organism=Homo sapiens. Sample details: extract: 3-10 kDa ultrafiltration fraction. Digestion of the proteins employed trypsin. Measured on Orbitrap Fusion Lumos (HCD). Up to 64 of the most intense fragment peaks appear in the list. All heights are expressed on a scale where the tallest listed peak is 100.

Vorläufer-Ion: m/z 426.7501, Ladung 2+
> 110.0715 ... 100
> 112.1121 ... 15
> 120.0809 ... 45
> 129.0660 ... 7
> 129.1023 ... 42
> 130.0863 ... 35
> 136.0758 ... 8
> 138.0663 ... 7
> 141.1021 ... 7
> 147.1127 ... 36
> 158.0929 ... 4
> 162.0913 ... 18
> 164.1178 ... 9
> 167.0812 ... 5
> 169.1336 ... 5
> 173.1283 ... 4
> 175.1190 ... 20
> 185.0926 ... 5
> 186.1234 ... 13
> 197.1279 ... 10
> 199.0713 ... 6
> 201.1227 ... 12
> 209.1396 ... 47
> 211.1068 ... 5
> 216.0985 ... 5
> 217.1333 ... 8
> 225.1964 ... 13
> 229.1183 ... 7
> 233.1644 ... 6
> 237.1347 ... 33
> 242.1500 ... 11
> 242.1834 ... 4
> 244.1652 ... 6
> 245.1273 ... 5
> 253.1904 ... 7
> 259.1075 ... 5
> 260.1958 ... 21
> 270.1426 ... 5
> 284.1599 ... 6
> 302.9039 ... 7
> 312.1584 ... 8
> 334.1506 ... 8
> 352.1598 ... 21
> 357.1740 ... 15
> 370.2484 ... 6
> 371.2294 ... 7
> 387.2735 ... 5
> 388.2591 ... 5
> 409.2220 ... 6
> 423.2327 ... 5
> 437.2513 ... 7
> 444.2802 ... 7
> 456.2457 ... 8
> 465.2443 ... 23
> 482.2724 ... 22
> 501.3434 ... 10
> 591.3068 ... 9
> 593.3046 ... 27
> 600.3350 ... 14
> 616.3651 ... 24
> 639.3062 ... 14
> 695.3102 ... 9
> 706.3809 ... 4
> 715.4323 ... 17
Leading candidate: HVDIQLK (99%)
Chemical formula: C38H65N11O11
Matched intensity: 59%
Backbone bonds with an ion: 6 of 6
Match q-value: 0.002
Protein match: Isocitrate dehydrogenase [NADP], mitochondrial (IDH2, P48735)
Location: 74-80
Specificity: one end was not made by the enzyme
Order taken from the database: none
Interpreted peaks:
> 110.0715 ... 100 <H immonium>
> 112.1121 ... 15 <?>
> 120.0809 ... 45 <?>
> 129.0660 ... 7 <?>
> 129.1023 ... 42 <y1-18>
> 130.0863 ... 35 <y1-17>
> 136.0758 ... 8 <?>
> 138.0663 ... 7 <?>
> 141.1021 ... 7 <?>
> 147.1127 ... 36 <y1>
> 158.0929 ... 4 <?>
> 162.0913 ... 18 <?>
> 164.1178 ... 9 <?>
> 167.0812 ... 5 <?>
> 169.1336 ... 5 <?>
> 173.1283 ... 4 <?>
> 175.1190 ... 20 <?>
> 185.0926 ... 5 <?>
> 186.1234 ... 13 <?>
> 197.1279 ... 10 <?>
> 199.0713 ... 6 <?>
> 201.1227 ... 12 <DI-28 internal>
> 209.1396 ... 47 <a2>
> 211.1068 ... 5 <?>
> 216.0985 ... 5 <?>
> 217.1333 ... 8 <?>
> 225.1964 ... 13 <?>
> 229.1183 ... 7 <DI internal>
> 233.1644 ... 6 <?>
> 237.1347 ... 33 <b2>
> 242.1500 ... 11 <IQ internal>
> 242.1834 ... 4 <y2-18>
> 244.1652 ... 6 <?>
> 245.1273 ... 5 <?>
> 253.1904 ... 7 <?>
> 259.1075 ... 5 <?>
> 260.1958 ... 21 <y2>
> 270.1426 ... 5 <?>
> 284.1599 ... 6 <?>
> 302.9039 ... 7 <?>
> 312.1584 ... 8 <?>
> 334.1506 ... 8 <b3-18>
> 352.1598 ... 21 <b3>
> 357.1740 ... 15 <DIQ internal>
> 370.2484 ... 6 <?>
> 371.2294 ... 7 <y3-17>
> 387.2735 ... 5 <?>
> 388.2591 ... 5 <y3>
> 409.2220 ... 6 <?>
> 423.2327 ... 5 <?>
> 437.2513 ... 7 <a4>
> 444.2802 ... 7 <?>
> 456.2457 ... 8 <VDIQ internal>
> 465.2443 ... 23 <b4>
> 482.2724 ... 22 <?>
> 501.3434 ... 10 <y4>
> 591.3068 ... 9 <?>
> 593.3046 ... 27 <b5>
> 600.3350 ... 14 <?>
> 616.3651 ... 24 <y5>
> 639.3062 ... 14 <?>
> 695.3102 ... 9 <?>
> 706.3809 ... 4 <b6>
> 715.4323 ... 17 <y6>